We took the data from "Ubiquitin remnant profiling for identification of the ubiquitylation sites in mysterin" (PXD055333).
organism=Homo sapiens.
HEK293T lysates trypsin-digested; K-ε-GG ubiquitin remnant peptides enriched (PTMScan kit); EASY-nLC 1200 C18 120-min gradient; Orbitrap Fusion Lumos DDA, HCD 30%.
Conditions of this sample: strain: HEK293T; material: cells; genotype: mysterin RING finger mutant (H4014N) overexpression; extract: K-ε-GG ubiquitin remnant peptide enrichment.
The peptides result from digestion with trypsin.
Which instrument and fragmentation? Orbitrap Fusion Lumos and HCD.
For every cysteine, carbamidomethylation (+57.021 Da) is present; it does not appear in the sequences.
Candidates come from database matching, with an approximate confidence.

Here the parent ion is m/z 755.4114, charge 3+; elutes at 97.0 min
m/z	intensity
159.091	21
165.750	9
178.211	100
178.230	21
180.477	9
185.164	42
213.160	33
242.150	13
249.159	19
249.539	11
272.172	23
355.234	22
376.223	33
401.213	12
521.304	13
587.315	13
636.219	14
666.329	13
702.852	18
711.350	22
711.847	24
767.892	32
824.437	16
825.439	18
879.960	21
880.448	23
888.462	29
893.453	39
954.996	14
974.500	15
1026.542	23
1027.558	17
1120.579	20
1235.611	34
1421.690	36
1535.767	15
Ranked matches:
1. LVYIQLLWDNINLHQEPR | 99%
Elemental formula: C105H162N28O28
Monoisotopic mass: 2263.2113 Da
Error: +0.5 ppm
Share of listed intensity explained: 61%
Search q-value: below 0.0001
Protein: DENN domain-containing protein 4C (DENND4C, Q5VZ89)
Precursor neutral mass: 2263.212 Da
Peak identities:
159.091,immonium W
185.164,a2
213.160,b2
242.150,int. IQ
272.172,y2
355.234,int. IQL
376.223,b3
401.213,y3
666.329,y5
711.350,y11(2+)
711.847,y11(2+) iso1
767.892,y12(2+)
824.437,y13(2+)
879.960,y14-NH3(2+)
888.462,y14(2+)
893.453,y7
1026.542,y16(2+)
1120.579,y9
1235.611,y10
1421.690,y11